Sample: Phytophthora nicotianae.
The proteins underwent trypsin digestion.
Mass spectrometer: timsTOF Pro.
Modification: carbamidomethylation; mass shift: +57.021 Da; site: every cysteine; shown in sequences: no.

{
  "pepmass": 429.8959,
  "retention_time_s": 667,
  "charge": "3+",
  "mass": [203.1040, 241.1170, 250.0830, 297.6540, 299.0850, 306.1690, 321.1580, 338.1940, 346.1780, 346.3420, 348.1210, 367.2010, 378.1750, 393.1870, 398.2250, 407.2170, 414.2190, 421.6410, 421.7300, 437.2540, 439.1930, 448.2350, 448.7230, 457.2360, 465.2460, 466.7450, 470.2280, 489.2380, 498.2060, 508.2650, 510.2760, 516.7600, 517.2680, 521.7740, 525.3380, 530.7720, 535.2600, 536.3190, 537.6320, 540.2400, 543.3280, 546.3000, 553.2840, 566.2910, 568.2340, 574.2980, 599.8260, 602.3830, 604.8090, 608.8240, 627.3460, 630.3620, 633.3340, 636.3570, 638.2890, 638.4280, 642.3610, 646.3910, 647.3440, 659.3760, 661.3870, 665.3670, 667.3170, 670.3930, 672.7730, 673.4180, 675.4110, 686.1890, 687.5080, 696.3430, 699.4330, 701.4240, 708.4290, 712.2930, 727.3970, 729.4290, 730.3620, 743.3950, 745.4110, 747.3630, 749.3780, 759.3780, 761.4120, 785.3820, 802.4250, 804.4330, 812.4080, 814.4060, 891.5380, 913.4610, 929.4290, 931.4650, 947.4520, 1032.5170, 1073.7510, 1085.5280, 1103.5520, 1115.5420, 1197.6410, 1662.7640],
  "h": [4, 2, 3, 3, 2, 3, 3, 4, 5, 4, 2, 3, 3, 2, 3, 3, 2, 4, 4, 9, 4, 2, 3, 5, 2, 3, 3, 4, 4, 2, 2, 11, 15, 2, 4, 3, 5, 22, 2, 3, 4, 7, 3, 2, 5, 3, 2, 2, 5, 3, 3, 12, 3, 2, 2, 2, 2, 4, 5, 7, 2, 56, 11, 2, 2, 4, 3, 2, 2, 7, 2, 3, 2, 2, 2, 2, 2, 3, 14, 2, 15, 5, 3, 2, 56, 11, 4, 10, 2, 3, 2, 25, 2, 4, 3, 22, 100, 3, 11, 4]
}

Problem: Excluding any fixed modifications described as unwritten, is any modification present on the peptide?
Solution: None.

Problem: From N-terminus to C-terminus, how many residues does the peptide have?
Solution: 11 amino acid residues.

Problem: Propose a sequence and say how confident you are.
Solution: AIATEHEVVYR
How sure: 99%

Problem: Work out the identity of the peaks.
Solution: 321.1580 is y2-NH3, 437.2540 is y3, 439.1930 is internal-ATEH, 457.2360 is y7-H2O^2, 465.2460 is internal-HEVV, 466.7450 is b9-H2O^2, 516.7600 is y8^2, 536.3190 is y4, 599.8260 is y10-H2O^2, 608.8240 is y10^2, 665.3670 is y5, 802.4250 is y6, 913.4610 is y7-H2O, 931.4650 is y7, 1032.5170 is y8, 1103.5520 is y9

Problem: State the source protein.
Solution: C2 domain-containing protein (L917_12426, W2KVV7), residues 267 to 277 (shared; other genes: 3).

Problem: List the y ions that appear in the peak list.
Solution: y3, y4, y5, y6, y7, y8, y9 and y10.

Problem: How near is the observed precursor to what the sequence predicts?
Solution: Calculated m/z: 429.8946; error: +3.1 ppm.

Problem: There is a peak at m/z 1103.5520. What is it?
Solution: m/z 1103.5520 is y9: the last 9 residues (ATEHEVVYR), charge 1+.